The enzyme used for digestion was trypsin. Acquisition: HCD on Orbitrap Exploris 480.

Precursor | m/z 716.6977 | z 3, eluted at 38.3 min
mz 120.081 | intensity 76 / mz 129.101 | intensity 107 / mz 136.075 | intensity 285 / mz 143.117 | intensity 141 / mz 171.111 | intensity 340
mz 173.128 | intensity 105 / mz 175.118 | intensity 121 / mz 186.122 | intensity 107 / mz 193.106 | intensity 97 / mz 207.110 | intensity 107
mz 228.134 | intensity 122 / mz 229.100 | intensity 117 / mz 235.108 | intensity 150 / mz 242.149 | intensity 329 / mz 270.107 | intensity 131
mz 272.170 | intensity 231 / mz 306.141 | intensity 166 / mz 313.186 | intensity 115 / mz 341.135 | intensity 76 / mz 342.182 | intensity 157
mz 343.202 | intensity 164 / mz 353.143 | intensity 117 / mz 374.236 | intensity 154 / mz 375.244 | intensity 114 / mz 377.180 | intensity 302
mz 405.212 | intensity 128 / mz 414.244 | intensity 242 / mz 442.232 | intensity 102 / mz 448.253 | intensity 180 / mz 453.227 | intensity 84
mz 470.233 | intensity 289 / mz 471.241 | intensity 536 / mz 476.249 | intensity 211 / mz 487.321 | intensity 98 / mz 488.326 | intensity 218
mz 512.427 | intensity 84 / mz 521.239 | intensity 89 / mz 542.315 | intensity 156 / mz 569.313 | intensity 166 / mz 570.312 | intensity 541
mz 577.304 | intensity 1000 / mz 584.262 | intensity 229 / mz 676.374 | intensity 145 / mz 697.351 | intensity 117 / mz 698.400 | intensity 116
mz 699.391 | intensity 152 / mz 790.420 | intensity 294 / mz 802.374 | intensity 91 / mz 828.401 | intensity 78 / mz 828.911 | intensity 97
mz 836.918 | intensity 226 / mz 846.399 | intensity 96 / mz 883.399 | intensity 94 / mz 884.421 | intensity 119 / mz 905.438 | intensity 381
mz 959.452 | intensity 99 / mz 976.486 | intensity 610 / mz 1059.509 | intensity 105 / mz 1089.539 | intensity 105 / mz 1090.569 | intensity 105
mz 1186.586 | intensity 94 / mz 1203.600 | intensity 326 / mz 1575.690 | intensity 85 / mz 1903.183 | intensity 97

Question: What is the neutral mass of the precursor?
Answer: A neutral mass of 2147.071 Da follows from (m/z − 1.00728) × 3.

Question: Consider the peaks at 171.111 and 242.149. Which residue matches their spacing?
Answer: The interval measures 71.038 and matches alanine (A), residue mass 71.037.

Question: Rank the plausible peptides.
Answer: VAAYAPGDTVNLADNVYAAPR
Confidence in the match: firm, 99%
Runners-up: none in contention

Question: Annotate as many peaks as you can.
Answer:
ion	m/z
Imm-Y	136.08
a2	143.12
b2	171.11
y1	175.12
internal AY-28	207.11
internal NL	228.13
internal AY	235.11
b3	242.15
internal PGD	270.11
y2	272.17
internal AAY	306.14
y3	343.20
internal NVY	377.18
b4	405.21
y4	414.24
a5	448.25
y8^2	453.23
b5	476.25
y5	577.30
internal PGDTVN	584.26
y6	676.37
y7	790.42
b9-18	828.40
y16^2	836.92
b9	846.40
y8	905.44
y9-17	959.45
y9	976.49
b11	1059.51
y11-17	1186.59
y11	1203.60

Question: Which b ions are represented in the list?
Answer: b2, b3, b4, b5, b9 and b11.

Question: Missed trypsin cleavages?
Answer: Count: 0.

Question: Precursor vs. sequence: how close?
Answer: The computed m/z is 716.6955; the error is therefore +3.0 ppm.

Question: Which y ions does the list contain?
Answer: y1, y2, y3, y4, y5, y6, y7, y8, y9, y11 and y16.